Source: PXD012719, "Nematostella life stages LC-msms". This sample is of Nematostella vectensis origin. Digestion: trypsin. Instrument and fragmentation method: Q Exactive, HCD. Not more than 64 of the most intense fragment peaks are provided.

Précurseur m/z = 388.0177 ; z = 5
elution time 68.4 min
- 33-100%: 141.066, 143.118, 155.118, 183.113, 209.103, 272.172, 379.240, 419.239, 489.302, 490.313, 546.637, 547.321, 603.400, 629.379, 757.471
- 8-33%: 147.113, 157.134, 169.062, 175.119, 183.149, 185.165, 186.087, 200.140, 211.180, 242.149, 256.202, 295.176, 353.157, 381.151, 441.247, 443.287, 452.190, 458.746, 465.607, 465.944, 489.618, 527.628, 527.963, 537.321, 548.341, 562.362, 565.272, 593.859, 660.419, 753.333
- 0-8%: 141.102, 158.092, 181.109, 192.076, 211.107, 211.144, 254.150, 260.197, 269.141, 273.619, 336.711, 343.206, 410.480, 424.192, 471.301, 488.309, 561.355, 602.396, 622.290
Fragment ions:
m/z 158.09: a(2)+
m/z 169.06: b(2)-NH3+
m/z 175.12: y(1)+
m/z 186.09: b(2)+
m/z 242.15: internal-ALG
m/z 272.17: y(2)+
m/z 379.24: y(6)++
m/z 381.15: internal-GDAH
m/z 419.24: y(3)+
m/z 443.29: y(7)++
m/z 465.61: y(12)+++
m/z 465.94: y(12)+++ iso1
m/z 527.63: y(14)+++
m/z 527.96: y(14)+++ iso1
m/z 537.32: y(9)++
m/z 546.64: y(15)+++
m/z 593.86: y(10)++
m/z 629.38: y(11)++
m/z 660.42: y(5)+
m/z 757.47: y(6)+
Peptide: ANIGDAHALGMKPLKFPR
ID confidence: 99%
Modified residues: none
Calculated mass: 1935.0513 Da
Cleavages seen: 13 of 17
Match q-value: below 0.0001
Protein: alanine transaminase (NEMVEDRAFT_v1g236165, A7T0S1)
Residues: 65-82
Neutral mass: 1935.052 Da
Residues the ladder does not order: A1-N2, D5-A6, G10-M11, L14-K15